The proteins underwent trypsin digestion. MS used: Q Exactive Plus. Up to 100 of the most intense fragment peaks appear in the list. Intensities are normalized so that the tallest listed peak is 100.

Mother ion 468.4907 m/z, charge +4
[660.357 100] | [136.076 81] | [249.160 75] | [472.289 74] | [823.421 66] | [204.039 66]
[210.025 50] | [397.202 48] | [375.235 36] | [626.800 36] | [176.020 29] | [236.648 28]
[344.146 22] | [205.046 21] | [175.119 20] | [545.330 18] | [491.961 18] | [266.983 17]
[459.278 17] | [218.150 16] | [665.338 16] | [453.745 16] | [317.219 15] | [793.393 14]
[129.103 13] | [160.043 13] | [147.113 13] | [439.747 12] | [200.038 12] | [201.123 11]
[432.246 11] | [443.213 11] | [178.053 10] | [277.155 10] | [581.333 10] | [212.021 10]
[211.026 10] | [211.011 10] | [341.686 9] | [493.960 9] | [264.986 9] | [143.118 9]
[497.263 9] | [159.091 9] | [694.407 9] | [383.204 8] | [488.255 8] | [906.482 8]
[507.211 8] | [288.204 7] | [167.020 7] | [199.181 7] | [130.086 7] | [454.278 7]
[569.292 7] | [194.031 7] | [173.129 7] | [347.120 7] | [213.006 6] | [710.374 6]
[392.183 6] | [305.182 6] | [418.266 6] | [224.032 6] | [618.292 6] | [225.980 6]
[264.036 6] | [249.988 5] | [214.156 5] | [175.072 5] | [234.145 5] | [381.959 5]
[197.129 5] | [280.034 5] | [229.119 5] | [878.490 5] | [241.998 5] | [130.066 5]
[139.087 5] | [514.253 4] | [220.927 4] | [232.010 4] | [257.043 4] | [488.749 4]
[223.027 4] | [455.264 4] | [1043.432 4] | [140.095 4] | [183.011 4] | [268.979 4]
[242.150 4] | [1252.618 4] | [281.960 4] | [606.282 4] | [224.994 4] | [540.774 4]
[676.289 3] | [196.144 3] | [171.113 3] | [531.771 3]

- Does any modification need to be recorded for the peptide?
  No.

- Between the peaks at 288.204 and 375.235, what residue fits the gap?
  The step is 87.031; serine (S) has residue mass 87.032 and matches it.

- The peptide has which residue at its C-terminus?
  Arginine (R).

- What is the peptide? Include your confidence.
  IEREHQISSGDFPSLR
Certainty: secure
Could also be: none close

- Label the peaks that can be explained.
  175.119 y1+
288.204 y2+
375.235 y3+
472.289 y4+
236.648 y4++
665.338 b5+
793.393 b6+
397.202 b6++
906.482 b7+
453.745 b7++
497.263 b8++
540.774 b9++
569.292 b10++
626.800 b11++
454.278 y4-H2O+
455.264 y4-NH3+
488.255 b8-H2O++
488.749 b8-NH3++
531.771 b9-H2O++
618.292 b11-NH3++
878.490 a7+
347.120 internal SSGD
Further peaks fit a co-eluting peptide: LYDIDVAK, charge 2, m/z 468.76; its peaks: y1+ 147.113, y2+ 218.150, b2+ 277.155, y3+ 317.219, b3+ 392.183, y4+ 432.246, y5+ 545.330, y6+ 660.357, y7+ 823.421